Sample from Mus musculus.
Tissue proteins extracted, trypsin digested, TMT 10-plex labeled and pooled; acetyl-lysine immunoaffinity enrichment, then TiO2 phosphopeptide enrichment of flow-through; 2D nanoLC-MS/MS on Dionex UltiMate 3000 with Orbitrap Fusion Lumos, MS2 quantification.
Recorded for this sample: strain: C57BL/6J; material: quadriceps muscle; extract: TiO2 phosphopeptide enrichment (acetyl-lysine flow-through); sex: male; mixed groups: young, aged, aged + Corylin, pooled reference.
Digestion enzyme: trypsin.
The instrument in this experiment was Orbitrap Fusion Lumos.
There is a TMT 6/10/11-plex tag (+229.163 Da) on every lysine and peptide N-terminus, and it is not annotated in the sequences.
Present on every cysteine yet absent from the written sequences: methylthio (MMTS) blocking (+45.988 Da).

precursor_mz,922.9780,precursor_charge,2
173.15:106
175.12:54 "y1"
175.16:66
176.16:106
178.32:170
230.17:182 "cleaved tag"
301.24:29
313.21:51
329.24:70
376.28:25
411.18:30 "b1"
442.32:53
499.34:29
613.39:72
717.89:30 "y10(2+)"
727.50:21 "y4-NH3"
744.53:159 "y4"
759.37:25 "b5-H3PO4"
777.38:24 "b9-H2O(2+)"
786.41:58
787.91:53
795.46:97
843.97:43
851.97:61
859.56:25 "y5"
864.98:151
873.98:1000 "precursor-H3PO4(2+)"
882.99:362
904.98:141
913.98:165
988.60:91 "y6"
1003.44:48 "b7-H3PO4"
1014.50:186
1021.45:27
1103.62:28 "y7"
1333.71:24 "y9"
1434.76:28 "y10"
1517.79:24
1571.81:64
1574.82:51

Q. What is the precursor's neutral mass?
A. 1843.941 Da, calculated as (m/z − 1.00728) × 2.

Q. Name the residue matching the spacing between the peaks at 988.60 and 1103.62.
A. The gap comes to 115.02. The residue that fits is aspartate (D), residue mass 115.03.

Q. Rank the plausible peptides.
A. T[Phospho]TTEDEDLKVR 99%

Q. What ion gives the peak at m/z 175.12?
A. What appears at m/z 175.12 is y1, namely the last residue (R), charge 1+.

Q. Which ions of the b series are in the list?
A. b1.